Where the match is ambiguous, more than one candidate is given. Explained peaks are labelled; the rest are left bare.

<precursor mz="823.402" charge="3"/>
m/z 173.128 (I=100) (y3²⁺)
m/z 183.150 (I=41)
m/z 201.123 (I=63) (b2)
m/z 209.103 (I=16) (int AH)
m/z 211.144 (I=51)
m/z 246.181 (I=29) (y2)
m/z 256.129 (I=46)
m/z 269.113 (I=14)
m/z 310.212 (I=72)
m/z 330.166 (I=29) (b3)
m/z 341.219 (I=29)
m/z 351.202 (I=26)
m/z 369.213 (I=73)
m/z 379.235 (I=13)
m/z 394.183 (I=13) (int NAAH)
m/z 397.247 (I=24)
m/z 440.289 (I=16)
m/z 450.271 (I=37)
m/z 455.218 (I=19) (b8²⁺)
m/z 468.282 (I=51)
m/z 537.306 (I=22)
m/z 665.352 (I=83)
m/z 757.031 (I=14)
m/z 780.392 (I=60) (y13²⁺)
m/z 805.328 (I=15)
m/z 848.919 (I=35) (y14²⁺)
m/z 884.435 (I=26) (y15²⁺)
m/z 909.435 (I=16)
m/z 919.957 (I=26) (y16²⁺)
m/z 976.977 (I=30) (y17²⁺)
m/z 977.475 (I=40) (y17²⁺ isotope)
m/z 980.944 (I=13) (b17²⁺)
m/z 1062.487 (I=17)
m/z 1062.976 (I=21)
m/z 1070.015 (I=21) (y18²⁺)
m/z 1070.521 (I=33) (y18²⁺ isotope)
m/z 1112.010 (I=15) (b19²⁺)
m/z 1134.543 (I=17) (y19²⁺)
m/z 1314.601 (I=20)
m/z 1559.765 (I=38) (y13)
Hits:
1. SLEWNAAHPEEERPANEYVVK (99%)
PTMs: none | Chemical formula: C109H162N30O36 | Theoretical neutral mass: 2467.1768 Da | Share of listed intensity explained: 47% | Backbone bonds with an ion: 10 of 20 | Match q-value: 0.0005 | Species: Hermetia illucens | Precursor neutral mass: 2467.184 Da | Order not shown by the fragments: S1-L2, P9-E17, V20-K21

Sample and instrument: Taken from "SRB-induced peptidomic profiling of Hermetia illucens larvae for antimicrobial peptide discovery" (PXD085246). Sample source (organism): Hermetia illucens. Sample conditions: material: whole larvae; time: fifth-instar larvae, 24 h after challenge; treatment: untreated control; extract: 8 M urea lysate, ultrafiltration filtrate (peptides). Enzyme: none (no digestion step). Fragment spectra were generated by HCD and measured on Q Exactive HF-X.